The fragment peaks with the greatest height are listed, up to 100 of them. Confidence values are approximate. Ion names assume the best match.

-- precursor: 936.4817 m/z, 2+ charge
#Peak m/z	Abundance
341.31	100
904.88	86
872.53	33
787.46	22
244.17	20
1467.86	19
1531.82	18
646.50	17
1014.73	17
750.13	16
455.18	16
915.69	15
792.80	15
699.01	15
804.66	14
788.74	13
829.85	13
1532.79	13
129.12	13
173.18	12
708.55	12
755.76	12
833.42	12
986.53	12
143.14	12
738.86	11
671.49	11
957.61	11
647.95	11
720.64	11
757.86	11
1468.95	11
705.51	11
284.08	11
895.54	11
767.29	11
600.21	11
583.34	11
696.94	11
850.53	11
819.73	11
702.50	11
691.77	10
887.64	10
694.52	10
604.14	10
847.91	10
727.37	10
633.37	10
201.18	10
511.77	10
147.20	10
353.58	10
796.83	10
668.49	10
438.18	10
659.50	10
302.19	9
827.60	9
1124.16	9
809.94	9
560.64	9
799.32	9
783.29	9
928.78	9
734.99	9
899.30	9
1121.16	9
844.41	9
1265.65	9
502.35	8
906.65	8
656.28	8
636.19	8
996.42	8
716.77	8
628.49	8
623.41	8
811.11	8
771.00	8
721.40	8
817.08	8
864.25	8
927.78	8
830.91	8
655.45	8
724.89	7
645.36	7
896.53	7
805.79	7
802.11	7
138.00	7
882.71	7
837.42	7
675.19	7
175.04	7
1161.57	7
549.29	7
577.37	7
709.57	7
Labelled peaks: y1 +K (147.20), y2 +P (244.17), y3 +P (341.31), y4 +N (455.18), y5 +Q (583.34), y8 +VM(+15.99)Q (957.61), b2 +TV (201.18), b3 +T (302.19), b7 (787.46), b8 +Q (915.69), b9 +V (1014.73), b10 +M(+15.99) (1161.57), b11++ +Q (645.36), b13 +QN (1531.82), y1-H2O (129.12), b6-NH3 (655.45), a2 (173.18), parent-H2O++ (927.78), b13 13C (1532.79)
Candidates:
  TVTVK(+14.02)EDQVM(+15.99)QQNPPK - fair, 65%
  TVTVKE(+14.02)DQVM(+15.99)QQNPPK - speculative, 10%
  TVTVKED(+14.02)QVM(+15.99)QQNPPK - speculative, 10%
Too few site-determining ions to place the modification firmly.
Source protein: Myosin-7 (MYH7, P12883) | Measured neutral mass: 1870.949 Da

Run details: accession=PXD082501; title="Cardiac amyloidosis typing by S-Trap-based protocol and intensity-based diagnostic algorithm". Origin (species): Homo sapiens. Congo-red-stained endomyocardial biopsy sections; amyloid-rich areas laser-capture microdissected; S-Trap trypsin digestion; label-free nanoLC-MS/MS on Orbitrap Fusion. Sample conditions: material: endomyocardial biopsy, amyloid-rich microdissected area; clinical group: cardiac amyloidosis; extract: S-Trap tryptic digest. enzyme=trypsin. Instrument: Orbitrap Fusion (fragmentation by HCD). Low-resolution MS/MS; allow 0.5 m/z on fragment masses.